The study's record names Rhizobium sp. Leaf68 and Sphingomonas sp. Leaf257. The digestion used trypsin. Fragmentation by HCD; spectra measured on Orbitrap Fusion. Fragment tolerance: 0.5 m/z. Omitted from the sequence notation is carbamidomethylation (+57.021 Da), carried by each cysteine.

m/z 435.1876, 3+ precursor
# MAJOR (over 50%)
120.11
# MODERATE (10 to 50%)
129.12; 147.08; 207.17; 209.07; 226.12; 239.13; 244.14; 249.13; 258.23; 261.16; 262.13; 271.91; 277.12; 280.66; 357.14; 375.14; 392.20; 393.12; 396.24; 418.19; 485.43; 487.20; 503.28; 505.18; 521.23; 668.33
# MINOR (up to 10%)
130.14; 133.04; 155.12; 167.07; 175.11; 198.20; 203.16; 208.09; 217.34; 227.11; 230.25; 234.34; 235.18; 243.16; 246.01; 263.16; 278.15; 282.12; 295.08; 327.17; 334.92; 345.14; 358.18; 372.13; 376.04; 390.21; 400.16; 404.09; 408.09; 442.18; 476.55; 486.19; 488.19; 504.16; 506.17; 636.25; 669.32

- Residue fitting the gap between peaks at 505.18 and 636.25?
  The interval measures 131.07 and matches methionine (M), residue mass 131.04.

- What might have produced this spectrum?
  DKCTMFEMNK
Probability correct: 99%
Other possibilities: nothing close

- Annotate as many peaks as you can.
  imm. F at 120.11, y1-H2O at 129.12, y1 at 147.08, b2-H2O at 226.12, y2-H2O at 243.16, b2 at 244.14, y2 at 261.16, y3-NH3 at 375.14, y3-NH3 isotope at 376.04, y3 at 392.20, y3 isotope at 393.12, y6²⁺ at 400.16, b3 at 404.09, b4-H2O at 487.20, y4-H2O at 503.28, y4-H2O isotope at 504.16, b4 at 505.18, b4 isotope at 506.17, y4 at 521.23, b5 at 636.25, y5 at 668.33, y5 isotope at 669.32

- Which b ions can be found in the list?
  b2, b3, b4 and b5.

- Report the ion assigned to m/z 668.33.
  m/z 668.33 is assigned as y5, that is, the last 5 residues (FEMNK), charge 1+.

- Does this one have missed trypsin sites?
  Yes, 1; the enzyme did not cut after K2.

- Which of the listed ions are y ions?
  y1, y2, y3, y4, y5 and y6.